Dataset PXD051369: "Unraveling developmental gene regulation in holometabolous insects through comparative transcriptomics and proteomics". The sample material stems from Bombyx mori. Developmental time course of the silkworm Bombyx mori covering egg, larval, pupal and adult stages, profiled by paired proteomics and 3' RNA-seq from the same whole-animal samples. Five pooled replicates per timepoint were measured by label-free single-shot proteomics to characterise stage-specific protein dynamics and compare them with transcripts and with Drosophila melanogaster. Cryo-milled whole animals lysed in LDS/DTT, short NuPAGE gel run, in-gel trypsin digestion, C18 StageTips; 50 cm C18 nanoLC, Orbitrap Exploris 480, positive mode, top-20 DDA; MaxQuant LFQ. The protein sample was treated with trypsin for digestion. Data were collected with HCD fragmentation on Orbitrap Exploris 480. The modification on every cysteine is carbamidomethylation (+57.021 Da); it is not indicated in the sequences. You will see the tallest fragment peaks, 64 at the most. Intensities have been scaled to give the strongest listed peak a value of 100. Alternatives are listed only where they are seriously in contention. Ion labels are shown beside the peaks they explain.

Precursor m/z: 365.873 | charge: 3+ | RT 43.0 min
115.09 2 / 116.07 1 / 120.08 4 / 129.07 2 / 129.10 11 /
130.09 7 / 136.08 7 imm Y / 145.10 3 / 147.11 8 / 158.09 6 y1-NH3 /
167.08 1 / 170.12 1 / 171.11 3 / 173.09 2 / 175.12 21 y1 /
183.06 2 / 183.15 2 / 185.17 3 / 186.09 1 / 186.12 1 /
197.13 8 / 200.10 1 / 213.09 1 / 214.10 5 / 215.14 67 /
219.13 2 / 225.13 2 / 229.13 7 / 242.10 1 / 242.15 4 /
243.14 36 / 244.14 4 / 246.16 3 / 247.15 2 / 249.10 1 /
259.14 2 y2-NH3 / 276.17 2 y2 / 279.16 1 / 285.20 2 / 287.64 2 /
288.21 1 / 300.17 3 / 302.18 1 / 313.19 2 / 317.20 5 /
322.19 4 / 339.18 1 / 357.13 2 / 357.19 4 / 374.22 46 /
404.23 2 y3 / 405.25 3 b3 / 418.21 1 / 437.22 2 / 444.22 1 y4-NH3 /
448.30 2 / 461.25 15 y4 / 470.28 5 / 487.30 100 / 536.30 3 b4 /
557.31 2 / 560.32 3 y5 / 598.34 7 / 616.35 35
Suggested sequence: KLYMVGQTR
Probability: 90%
PTMs: none
Formula: C48H82N14O13S
Monoisotopic mass: 1094.5906 Da
Intensity explained: 13%
Cleavages seen: 6 of 8
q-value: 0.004